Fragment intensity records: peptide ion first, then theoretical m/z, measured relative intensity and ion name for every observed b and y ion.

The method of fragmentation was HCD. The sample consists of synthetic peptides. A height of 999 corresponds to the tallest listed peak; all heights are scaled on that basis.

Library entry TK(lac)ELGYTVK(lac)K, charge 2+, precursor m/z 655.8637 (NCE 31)
147.1128 [382] "y1+"
301.1632 [10] "b5++"
302.1711 [999] "b2+"
347.2289 [648] "y2+"
384.2185 [6] "y6++"
431.2137 [639] "b3+"
433.2187 [37] "b7++"
440.7606 [14] "y7++"
446.2973 [154] "y3+"
544.2977 [103] "b4+"
547.3450 [188] "y4+"
601.3192 [23] "b5+"
605.3399 [92] "y9++"
710.4083 [118] "y5+"
764.3825 [142] "b6+"
767.4298 [545] "y6+"
880.5139 [617] "y7+"
964.4986 [8] "b8+"
1009.5565 [641] "y8+"
1209.6725 [4] "y9+"

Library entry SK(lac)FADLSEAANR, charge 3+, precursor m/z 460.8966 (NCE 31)
175.1190 [375] "y1+"
180.6031 [20] "y3++"
216.1217 [27] "y4++"
288.1554 [445] "b2+"
289.1619 [234] "y2+"
311.1476 [10] "b5++"
324.1590 [19] "y6++"
360.1990 [508] "y3+"
367.6896 [5] "b6++"
411.2056 [25] "b7++"
431.2361 [999] "y4+"
435.2238 [160] "b3+"
506.2609 [85] "b4+"
560.2787 [528] "y5+"
621.2878 [293] "b5+"
647.3107 [311] "y6+"
734.3719 [97] "b6+"
760.3948 [20] "y7+"
821.4039 [28] "b7+"
950.4465 [13] "b8+"

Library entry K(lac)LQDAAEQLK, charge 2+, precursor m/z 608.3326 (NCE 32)
147.1128 [446] "y1+"
260.1969 [401] "y2+"
314.2074 [619] "b2+"
314.6687 [16] "b5++"
350.1872 [5] "b6++"
388.2554 [182] "y3+"
414.7085 [14] "b7++"
442.2660 [231] "b3+"
508.2746 [38] "y9++"
517.2980 [184] "y4+"
557.2930 [116] "b4+"
588.3351 [226] "y5+"
628.3301 [76] "b5+"
659.3723 [558] "y6+"
699.3672 [44] "b6+"
774.3992 [628] "y7+"
828.4098 [54] "b7+"
902.4578 [999] "y8+"
956.4683 [6] "b8+"
1015.5419 [303] "y9+"

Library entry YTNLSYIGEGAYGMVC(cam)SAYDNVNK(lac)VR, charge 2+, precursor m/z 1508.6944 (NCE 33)
175.1190 [613] "y1+"
265.1183 [142] "b2+"
274.1874 [291] "y2+"
379.1612 [567] "b3+"
474.3035 [168] "y3+"
492.2453 [119] "b4+"
579.2773 [249] "b5+"
588.3464 [474] "y4+"
687.4148 [143] "y5+"
742.3406 [210] "b6+"
801.4577 [999] "y6+"
855.4247 [167] "b7+"
916.4847 [343] "y7+"
1079.5480 [385] "y8+"
1150.5851 [246] "y9+"
1237.6172 [254] "y10+"
1427.1627 [717] "y25++"